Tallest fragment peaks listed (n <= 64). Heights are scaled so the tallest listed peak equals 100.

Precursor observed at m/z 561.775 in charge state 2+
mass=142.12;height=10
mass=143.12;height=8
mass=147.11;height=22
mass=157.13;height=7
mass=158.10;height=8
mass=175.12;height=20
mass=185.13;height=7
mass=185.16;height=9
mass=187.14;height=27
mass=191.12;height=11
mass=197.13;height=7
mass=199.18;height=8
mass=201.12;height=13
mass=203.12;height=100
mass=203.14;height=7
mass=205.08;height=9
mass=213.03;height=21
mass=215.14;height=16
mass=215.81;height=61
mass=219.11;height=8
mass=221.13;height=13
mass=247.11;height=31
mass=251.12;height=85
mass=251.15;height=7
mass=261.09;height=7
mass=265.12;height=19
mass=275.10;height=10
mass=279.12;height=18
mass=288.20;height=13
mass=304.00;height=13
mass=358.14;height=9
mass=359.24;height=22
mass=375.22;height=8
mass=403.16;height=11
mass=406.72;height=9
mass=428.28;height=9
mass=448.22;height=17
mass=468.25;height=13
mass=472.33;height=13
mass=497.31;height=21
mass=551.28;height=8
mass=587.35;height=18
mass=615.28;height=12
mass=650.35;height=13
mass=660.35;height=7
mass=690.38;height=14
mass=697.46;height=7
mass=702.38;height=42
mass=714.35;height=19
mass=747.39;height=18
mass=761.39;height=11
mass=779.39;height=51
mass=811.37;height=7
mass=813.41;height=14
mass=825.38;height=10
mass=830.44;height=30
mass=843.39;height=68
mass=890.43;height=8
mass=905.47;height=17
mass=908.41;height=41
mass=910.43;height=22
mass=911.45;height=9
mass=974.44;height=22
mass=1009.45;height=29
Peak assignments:
- y1, 175.12
- y2, 288.20
- y3, 359.24
- y4, 472.33
- y5, 587.35
- y6, 702.38
- y7, 830.44
- y7-NH3, 813.41
- y7-H2O^2+, 406.72
- b2-H2O, 275.10
- b3-H2O, 403.16
- a2, 265.12
Ranking:
1) EYQDDLALR | very high
Formula: C48H75N13O18 | Matched intensity: 18% | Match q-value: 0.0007 | Source protein: RanBP-type and C3HC4-type zinc finger-containing protein 1 (RBCK1, A0AAA9SRJ4) | Location: 440-448
Further peaks fit a co-eluting peptide: FMEVM[Oxidation]YGTK (2+, m/z 561.26): y1 147.11, b2 279.12, y4 468.25, y5 615.28, y6 714.35, y7 843.39, y8 974.44

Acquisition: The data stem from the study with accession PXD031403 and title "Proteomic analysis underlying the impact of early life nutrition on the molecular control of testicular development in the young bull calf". Material from Bos taurus was analysed. Recorded for this sample: material: testes parenchyma. The digesting enzyme was trypsin. Instrument = Q Exactive; fragmentation = HCD.